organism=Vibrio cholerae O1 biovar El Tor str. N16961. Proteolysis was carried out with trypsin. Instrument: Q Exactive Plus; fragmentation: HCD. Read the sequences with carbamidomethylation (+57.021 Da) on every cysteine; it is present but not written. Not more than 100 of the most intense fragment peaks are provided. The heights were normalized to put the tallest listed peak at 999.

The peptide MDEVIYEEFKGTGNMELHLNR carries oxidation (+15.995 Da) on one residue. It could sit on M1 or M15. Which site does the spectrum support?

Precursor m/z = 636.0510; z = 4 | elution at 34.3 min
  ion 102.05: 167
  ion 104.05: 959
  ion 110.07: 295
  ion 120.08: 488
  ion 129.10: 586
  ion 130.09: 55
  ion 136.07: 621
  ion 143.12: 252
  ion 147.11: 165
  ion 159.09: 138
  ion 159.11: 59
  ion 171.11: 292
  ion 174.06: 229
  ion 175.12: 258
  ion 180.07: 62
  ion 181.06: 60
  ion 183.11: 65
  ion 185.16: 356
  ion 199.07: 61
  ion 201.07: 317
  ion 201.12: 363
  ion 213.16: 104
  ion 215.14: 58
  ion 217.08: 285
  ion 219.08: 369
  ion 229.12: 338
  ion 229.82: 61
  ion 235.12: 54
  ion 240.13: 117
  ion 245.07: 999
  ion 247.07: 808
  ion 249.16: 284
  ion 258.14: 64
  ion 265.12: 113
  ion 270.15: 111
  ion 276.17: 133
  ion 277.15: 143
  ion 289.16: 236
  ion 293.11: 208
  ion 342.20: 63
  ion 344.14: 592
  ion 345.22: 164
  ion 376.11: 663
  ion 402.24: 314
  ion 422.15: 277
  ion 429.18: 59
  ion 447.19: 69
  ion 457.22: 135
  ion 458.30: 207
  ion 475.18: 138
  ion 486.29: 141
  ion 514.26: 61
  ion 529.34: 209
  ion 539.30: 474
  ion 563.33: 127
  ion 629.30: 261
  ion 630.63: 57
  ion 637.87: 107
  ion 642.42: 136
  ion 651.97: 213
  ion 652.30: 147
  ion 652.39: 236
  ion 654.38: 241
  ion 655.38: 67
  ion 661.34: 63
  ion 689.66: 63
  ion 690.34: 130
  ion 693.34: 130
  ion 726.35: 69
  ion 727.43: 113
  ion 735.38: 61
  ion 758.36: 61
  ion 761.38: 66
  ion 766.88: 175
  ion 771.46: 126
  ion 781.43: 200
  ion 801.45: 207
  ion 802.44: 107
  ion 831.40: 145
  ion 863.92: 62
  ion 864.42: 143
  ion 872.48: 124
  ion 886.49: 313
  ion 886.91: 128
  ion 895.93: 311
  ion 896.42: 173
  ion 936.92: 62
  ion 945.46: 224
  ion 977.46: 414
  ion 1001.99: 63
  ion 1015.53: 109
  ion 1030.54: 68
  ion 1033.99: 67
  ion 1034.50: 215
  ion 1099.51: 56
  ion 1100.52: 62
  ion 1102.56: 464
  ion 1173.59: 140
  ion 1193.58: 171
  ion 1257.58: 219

MDEVIYEEFKGTGNM[+15.9949]ELHLNR, modified at M15. It is M15, and not M1, that fits b2 at 247.07, b3 at 376.11 and y16²⁺ at 977.46.

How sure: high
Assigned peaks: 102.05 = immonium E | 104.05 = immonium M | 110.07 = immonium H | 120.08 = immonium F | 136.07 = immonium Y | 175.12 = y1 | 185.16 = int. VI-CO | 201.12 = int. EV-CO | 213.16 = int. VI | 217.08 = int. DE-CO | 219.08 = a2 | 229.12 = int. EV | 245.07 = int. DE | 247.07 = b2 | 249.16 = int. IY-CO | 265.12 = int. YE-CO | 270.15 = y4²⁺ | 276.17 = int. FK | 277.15 = int. IY | 289.16 = y2 | 293.11 = int. YE | 342.20 = int. EVI | 344.14 = int. DEV | 376.11 = b3 | 402.24 = y3 | 422.15 = int. YEE | 447.19 = a4 | 457.22 = int. DEVI | 475.18 = b4 | 539.30 = y4 | 629.30 = y11²⁺ | 651.97 = y16³⁺ | 661.34 = y12-CH4SO²⁺ | 689.66 = y17³⁺ | 693.34 = y12²⁺ | 758.36 = y13-NH3²⁺ | 766.88 = y13²⁺ | 781.43 = y6 | 831.40 = y14²⁺ | 863.92 = y15-CH4SO²⁺ | 886.91 = y15-H2O²⁺ | 895.93 = y15²⁺ | 945.46 = y16-CH4SO²⁺ | 977.46 = y16²⁺ | 1001.99 = y17-CH4SO²⁺ | 1033.99 = y17²⁺ | 1099.51 = y9 | 1100.52 = y9 isotope | 1257.58 = y11